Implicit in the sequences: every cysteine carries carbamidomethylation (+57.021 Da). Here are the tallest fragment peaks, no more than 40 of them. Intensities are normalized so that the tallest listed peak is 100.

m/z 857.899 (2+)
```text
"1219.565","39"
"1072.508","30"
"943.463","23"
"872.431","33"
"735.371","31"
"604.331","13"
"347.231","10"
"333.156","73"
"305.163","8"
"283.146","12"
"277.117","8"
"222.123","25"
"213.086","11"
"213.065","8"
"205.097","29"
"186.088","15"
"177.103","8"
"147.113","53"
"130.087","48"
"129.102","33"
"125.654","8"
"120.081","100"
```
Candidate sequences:
1. FGQYFEAHMGAESIK (0.99)
Modifications: none | Molecular formula: C78H111N19O23S | Calculated monoisotopic mass: 1713.7821 Da | Intensity explained: 83% | Bonds covered: 9 of 14
Fragment matches: immonium F 120.081, y1-H2O 129.102, y1-NH3 130.087, y1 147.113, a2 177.103, internal-GQ 186.088, b2 205.097, internal-FE 277.117, a3 305.163, b3 333.156, y3 347.231, y6 604.331, y7 735.371, y8 872.431, y9 943.463, y10 1072.508

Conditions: Sample species: Microbacterium sp. LEw-1055. Experimental condition: strain: Viu22. Protease: trypsin. The measurements were made on Q Exactive HF.